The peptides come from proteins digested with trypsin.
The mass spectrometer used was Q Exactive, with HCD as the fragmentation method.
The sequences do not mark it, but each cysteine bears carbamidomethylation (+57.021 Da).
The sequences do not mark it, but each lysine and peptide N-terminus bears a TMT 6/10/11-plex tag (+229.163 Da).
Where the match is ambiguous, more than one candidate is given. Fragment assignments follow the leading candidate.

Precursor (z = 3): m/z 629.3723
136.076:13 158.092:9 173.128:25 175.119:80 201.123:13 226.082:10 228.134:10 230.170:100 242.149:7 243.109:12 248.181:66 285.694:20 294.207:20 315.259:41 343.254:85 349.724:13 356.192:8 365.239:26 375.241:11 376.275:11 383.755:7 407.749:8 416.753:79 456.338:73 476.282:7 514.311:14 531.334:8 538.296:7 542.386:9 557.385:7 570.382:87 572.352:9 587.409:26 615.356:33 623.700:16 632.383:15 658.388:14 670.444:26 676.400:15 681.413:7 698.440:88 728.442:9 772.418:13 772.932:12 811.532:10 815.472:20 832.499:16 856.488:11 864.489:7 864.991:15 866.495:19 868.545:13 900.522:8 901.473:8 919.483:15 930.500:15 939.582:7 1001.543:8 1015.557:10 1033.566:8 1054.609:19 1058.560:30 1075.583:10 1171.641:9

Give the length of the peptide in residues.
Its length is 15 residues.

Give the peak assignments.
158.092 y1-NH3, 173.128 internal-SL-CO, 175.119 y1, 201.123 internal-SL, 228.134 internal-LN, 230.170 cleaved tag, 242.149 internal-QL, 243.109 internal-NQ, 315.259 a1, 343.254 b1, 356.192 internal-LNQ, 407.749 y7-H2O²⁺, 416.753 y7²⁺, 456.338 b2, 514.311 y4-NH3, 531.334 y4, 538.296 y10²⁺, 542.386 a3, 570.382 b3, 615.356 y5-NH3, 623.700 precursor-NH3³⁺, 632.383 y5, 670.444 a4, 681.413 b4-NH3, 698.440 b4, 728.442 y6-NH3, 815.472 y7-NH3, 832.499 y7, 868.545 b6, 930.500 y8-NH3, 939.582 b7, 1001.543 y9-NH3, 1054.609 b8, 1058.560 y10-NH3, 1075.583 y10, 1171.641 y11-NH3

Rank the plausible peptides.
ILNQLGADSLTSLRR
Match probability: 99%

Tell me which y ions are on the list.
y1, y4, y5, y7 and y10.

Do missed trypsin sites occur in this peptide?
1 in total, after R14.